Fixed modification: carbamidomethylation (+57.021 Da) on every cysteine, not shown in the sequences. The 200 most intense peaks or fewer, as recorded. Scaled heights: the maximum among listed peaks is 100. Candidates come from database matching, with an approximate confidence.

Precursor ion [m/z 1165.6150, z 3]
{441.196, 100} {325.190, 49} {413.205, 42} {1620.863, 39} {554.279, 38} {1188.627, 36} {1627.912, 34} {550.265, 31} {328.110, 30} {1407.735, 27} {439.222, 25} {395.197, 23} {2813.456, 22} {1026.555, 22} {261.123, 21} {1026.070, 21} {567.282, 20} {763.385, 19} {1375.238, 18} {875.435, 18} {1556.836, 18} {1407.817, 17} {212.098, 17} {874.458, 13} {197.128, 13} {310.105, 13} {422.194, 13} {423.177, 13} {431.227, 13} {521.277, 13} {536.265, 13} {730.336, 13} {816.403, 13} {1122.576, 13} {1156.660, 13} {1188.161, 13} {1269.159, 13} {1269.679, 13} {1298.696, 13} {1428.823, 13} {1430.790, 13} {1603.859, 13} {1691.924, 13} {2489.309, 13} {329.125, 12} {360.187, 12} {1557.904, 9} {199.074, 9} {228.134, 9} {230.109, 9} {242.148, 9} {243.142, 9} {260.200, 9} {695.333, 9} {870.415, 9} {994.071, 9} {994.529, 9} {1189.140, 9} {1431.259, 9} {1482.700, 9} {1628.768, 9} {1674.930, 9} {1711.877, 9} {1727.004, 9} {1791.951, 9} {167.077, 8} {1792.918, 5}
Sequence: [Gln->pyro-Glu]-QSEILQPVQNPNLPYVAPISGGLREGM[Oxidation]ALYLK
Match confidence: high, 90%
Precursor error: -1.4 ppm; Cleavages seen: 11 of 31; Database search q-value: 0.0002; Measured neutral mass: 3493.823 Da; Order taken from the database: Q1-S2, P7-Q9, P11-L13, P14-V16, P18-Y30, L31-K32
Fragment matches: [(441.196, "b4"), (413.205, "a4"), (1620.863, "y15"), (554.279, "b5"), (1627.912, "y16-CH4SO"), (328.110, "b3"), (2813.456, "y26"), (1026.070, "y19²⁺"), (310.105, "b3-H2O"), (431.227, "PYVA internal"), (536.265, "b5-H2O"), (1188.161, "y22²⁺"), (1269.159, "b24-H2O²⁺"), (1269.679, "b24-NH3²⁺"), (1603.859, "y15-NH3"), (1691.924, "y16"), (2489.309, "y23"), (199.074, "b2"), (228.134, "GGL internal"), (260.200, "y2")]

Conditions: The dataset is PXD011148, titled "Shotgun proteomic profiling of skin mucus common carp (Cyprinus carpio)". The biological material was derived from Cyprinus carpio. Sample details: material: skin mucus; treatment: non-exposed control; group: non-exposed control. Enzymatic digestion was performed using trypsin. MS used: TripleTOF 5600.